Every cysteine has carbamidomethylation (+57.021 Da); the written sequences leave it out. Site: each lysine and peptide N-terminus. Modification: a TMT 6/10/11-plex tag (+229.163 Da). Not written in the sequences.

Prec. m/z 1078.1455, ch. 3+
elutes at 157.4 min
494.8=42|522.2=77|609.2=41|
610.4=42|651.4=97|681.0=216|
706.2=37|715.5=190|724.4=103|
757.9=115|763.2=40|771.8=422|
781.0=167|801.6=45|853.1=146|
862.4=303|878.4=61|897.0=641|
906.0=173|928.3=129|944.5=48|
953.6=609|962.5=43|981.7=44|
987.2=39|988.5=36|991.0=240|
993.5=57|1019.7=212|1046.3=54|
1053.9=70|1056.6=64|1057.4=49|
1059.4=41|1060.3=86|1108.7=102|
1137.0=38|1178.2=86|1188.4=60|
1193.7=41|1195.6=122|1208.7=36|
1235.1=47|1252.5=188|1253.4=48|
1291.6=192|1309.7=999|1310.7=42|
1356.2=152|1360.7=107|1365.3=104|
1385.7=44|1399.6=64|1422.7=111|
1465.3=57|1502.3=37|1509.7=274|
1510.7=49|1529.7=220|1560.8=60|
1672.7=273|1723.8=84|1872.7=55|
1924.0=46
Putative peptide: GWHSMCSLGDSIYSIGGSDDNIESMER 99%
Elemental formula: C131[13C]4H207N36[15N]O49S3
Monoisotopic mass: 3231.4110 Da
Cleavages seen: 18 of 26
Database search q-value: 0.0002
Protein: Kelch-like protein 36 (KLHL36, Q8N4N3)
Measured neutral mass: 3231.415 Da
Annotation:
494.8: b6++
522.2: y4
610.4: b3
651.4: y5
681.0: b10++
715.5: b11-H2O++
724.4: b11++
781.0: b12++
862.4: b13++
878.4: y7
897.0: b14-H2O++
906.0: b14++
953.6: b15-H2O++
962.5: b15++
988.5: b6
991.0: b16++
993.5: y8
1019.7: b17++
1108.7: y9
1178.2: b20++
1195.6: y10
1235.1: b21++
1252.5: y11
1253.4: y11 isotope
1291.6: y12-H2O or b22++
1309.7: y12
1310.7: y12 isotope
1356.2: b23++
1360.7: b10
1399.6: b24++
1422.7: y13
1509.7: y14
1510.7: y14 isotope
1529.7: b26++
1560.8: b12
1672.7: y15
1723.8: b13
1924.0: b15

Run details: Material from Homo sapiens was analysed. Sample details: run type: fraction series; strain: Jurkat; material: cells; health: T-cell acute lymphoblastic leukemia cell line; time: 4 hours; tmt channels: vehicle (DMSO) x3, ALV1 1 µM, ALV2 1 µM; fraction: 16. Proteolytic enzyme: trypsin. Tandem mass spectra were obtained on Orbitrap Fusion Lumos by means of CID fragmentation. Expect fragment mass errors of up to 0.5 m/z.